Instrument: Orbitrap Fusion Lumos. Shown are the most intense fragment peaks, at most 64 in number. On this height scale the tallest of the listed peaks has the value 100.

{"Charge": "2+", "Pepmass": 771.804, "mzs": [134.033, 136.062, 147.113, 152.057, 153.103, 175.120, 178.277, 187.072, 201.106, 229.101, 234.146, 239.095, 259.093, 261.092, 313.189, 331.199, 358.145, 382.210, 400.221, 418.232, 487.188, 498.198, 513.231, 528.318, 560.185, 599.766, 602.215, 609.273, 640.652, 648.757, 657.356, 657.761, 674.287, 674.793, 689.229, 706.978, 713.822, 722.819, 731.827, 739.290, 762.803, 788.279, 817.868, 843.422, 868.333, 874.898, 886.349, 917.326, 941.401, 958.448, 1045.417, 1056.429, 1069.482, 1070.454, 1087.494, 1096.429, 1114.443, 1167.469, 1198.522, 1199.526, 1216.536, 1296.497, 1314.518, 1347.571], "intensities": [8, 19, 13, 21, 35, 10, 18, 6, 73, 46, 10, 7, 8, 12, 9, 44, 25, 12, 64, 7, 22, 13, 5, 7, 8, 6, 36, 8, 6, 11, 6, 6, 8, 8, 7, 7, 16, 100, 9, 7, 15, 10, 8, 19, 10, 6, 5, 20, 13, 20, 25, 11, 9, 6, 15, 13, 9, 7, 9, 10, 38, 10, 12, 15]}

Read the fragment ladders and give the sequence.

Given a precursor m/z of 771.804 and a charge of 2+, the neutral mass equals 1541.593 Da.

y series (read from the C-terminus; start 19.018, water plus a proton):
y1 147.113: +128.095 = K
y2 234.146: +87.033 = S
y3 331.199: +97.053 = P
y4 498.198: +166.999 = S(+79.97)
y ion 941.401: +443.203 = a gap that this step does not resolve
y ion 1056.429: +115.028 = D
y ion 1314.518: +258.089 = possibly E + E
What remains between the final y ion and the whole peptide (MH+)? 228.08 = a gap that fits M + P, or N + N (order open)

From a start of one proton (1.007), the b ions read from the N-terminal end:
b2 229.101: +228.094 = a gap that fits D + L/I, or E + V, or M + P, or N + N (order open)
b3 358.145: +129.044 = E
b4 487.188: +129.043 = E
b5 602.215: +115.027 = D
b ion 788.279: +186.064 = a gap that fits W, or A + D, or E + G (order open)
b ion 917.326: +129.047 = E
b ion 1045.417: +128.091 = K

Putting the steps together: {228.094}EED{186.064}EKS[Phospho]PSK. This is not a full sequence.

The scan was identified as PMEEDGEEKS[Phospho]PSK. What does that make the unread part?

- PM: calculated 228.093, observed 228.094
- GE: calculated 186.064, observed 186.064
Whole peptide: calculated 1541.596 Da, measured 1541.593.

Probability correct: 0.99
Labelled peaks: prec-H3PO4++ = 722.82, a2 = 201.11, y4-H3PO4 = 400.22, b2 = 229.10, y3 = 331.20, y11-H3PO4 = 1216.54, b5 = 602.22, b3 = 358.15, b9 = 1045.42, b4 = 487.19, y9-H3PO4 = 958.45, b8 = 917.33, y8-H3PO4 = 843.42, prec-H2O++ = 762.80, y10-H3PO4 = 1087.49, y12-H3PO4 = 1347.57, y8 = 941.40, y4 = 498.20, y1 = 147.11, y11 = 1314.52, internal ME = 261.09, y9 = 1056.43, y11-H2O++ = 648.76, b7 = 788.28, y2 = 234.15, y11-H2O = 1296.50, b10-H3PO4 = 1114.44, y3-H2O = 313.19, y12-H3PO4++ isotope = 674.79, internal EE = 259.09, y12-H3PO4++ = 674.29, y10-H2O = 1167.47, y5-H3PO4 = 528.32, y6-H3PO4 = 657.36, internal GE = 187.07, y11++ = 657.76